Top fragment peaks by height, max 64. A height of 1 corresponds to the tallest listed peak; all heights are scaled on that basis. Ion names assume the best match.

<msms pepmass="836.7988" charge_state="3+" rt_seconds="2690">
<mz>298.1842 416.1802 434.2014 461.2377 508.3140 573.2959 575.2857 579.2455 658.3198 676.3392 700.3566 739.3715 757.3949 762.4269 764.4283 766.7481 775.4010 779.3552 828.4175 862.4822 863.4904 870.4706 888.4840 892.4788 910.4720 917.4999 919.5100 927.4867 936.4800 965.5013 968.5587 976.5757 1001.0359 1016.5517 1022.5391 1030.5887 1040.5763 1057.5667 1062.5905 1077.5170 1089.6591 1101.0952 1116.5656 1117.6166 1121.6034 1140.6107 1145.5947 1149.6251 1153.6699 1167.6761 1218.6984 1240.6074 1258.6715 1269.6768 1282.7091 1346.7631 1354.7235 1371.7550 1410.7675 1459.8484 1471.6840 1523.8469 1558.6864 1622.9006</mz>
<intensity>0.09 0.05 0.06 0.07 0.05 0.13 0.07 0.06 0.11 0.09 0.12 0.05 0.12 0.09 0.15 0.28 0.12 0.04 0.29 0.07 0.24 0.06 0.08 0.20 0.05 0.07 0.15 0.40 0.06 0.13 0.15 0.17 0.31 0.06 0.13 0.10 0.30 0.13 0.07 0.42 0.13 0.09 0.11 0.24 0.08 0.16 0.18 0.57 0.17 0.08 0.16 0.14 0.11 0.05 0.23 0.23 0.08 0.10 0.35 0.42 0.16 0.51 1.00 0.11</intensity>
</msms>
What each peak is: 461.24 is PSIY internal, 508.31 is b5, 575.29 is PSIYN internal, 700.36 is y5, 762.43 is y12(2+), 766.75 is y19(3+), 828.42 is y6, 862.48 is y14(2+), 863.49 is y7-CH4SO, 910.47 is y7-NH3, 919.51 is y15(2+), 927.49 is y7, 976.58 is y8-CH4SO, 1001.04 is y16(2+), 1040.58 is y8, 1057.57 is y17(2+), 1089.66 is y9-CH4SO, 1101.10 is y18(2+), 1117.62 is y19-CH4SO(2+), 1140.61 is y19-H2O(2+), 1149.63 is y19(2+), 1153.67 is y9, 1218.70 is y10-CH4SO, 1282.71 is y10, 1346.76 is y11-CH4SO, 1410.77 is y11, 1459.85 is y12-CH4SO, 1523.85 is y12, 1622.90 is y13
Potential peptides:
* PIPSIYNTVLQELIVQQHLM[Oxidation]R (0.85)
* PIPSIYNTVLQELIVQQH[Oxidation]LMR (0.15)
The doubt is over which residue is modified.
Mods: oxidation on M20
Calculated monoisotopic mass: 2507.3570 Da
Intensity explained: 57%
Cleavages seen: 15 of 20
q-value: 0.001
Protein: Protein THYLAKOID FORMATION 1, chloroplastic (THF1, Q9SKT0)
Organism: Arabidopsis thaliana
Neutral mass: 2507.375 Da

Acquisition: The biological source of the sample is Arabidopsis thaliana. Sample conditions: strain: Col-0; time: 2.5 weeks growth; medium: soil, 16 hour photoperiod. Digestion of the proteins employed trypsin. Instrument used: Q Exactive.